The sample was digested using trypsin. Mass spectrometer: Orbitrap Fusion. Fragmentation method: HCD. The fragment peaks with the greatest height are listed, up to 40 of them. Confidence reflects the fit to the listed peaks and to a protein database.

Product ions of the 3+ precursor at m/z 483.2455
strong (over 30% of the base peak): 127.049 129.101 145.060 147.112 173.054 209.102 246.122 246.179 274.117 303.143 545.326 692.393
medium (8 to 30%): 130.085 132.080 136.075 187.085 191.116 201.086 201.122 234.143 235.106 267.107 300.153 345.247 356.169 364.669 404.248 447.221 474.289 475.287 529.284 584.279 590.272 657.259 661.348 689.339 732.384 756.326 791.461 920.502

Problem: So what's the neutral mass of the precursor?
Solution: Mass (neutral) 1446.715 Da, computed as (m/z − 1.00728) × 3.

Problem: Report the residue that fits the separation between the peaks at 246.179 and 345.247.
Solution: Between the peaks lies a gap of 99.068, matching valine (V), for which the residue mass is 99.068.

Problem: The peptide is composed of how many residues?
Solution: It has 13 residues.

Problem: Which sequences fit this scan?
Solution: GDFAHEVFAEVVK, 0.99

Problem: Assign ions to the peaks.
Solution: 147.112 [y1], 246.179 [y2], 345.247 [y3], 474.289 [y4], 545.326 [y5], 692.393 [y6], 791.461 [y7], 920.502 [y8], 529.284 [y9++], 173.054 [b2], 657.259 [b6], 756.326 [b7], 129.101 [y1-H2O], 130.085 [y1-NH3], 145.060 [a2], 300.153 [internal AEV], 356.169 [internal FAH], 447.221 [internal EVFA]

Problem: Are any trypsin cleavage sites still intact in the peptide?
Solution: It has none.

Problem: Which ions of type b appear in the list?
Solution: b2, b6 and b7.

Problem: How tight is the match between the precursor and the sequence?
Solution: Calculated m/z 483.2454 implies an error of +0.2 ppm.

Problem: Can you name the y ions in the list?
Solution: y1, y2, y3, y4, y5, y6, y7, y8 and y9.